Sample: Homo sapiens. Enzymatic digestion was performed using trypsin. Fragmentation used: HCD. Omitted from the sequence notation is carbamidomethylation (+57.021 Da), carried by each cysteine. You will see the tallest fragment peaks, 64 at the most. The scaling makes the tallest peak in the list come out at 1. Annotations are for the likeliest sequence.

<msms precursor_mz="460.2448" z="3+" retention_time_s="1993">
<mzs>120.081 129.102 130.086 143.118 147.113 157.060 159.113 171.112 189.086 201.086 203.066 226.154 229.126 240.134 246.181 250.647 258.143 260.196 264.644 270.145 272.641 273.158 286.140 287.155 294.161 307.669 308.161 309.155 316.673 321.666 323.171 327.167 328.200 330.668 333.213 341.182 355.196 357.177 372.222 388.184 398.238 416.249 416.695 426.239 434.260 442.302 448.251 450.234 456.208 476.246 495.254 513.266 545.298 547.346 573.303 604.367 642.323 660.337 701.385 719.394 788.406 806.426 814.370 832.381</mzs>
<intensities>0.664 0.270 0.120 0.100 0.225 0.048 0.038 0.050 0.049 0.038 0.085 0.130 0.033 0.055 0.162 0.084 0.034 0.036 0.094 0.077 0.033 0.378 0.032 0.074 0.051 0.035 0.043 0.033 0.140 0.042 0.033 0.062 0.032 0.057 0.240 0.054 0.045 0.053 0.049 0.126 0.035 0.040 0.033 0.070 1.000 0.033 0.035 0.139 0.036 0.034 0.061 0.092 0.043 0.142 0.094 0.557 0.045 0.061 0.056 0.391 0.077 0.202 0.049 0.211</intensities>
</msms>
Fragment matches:
F immonium 120.081
y1-H2O 129.102
y1-NH3 130.086
internal-GI-CO 143.118
y1 147.113
internal-GI 171.112
internal-TS 189.086
internal-EA 201.086
internal-SD 203.066
b2 226.154
internal-KE-H2O 240.134
y2 246.181
internal-KE 258.143
internal-DGI 286.140
b5++ 287.155
b6-H2O++ 321.666
b6++ 330.668
y3 333.213
b3 355.196
b7++ 388.184
a4 398.238
y4-H2O 416.249
b8++ 416.695
b4 426.239
y4 434.260
y5 547.346
b5 573.303
y6 604.367
b6-H2O 642.323
b6 660.337
y7-H2O 701.385
y7 719.394
y8 806.426
b8-H2O 814.370
b8 832.381
Putative peptide: PKEAFSDGITSVK 99%
Modified residues: none; Calculated mass: 1377.7140 Da; Source protein: Asparagine synthetase [glutamine-hydrolyzing] (ASNS, P08243)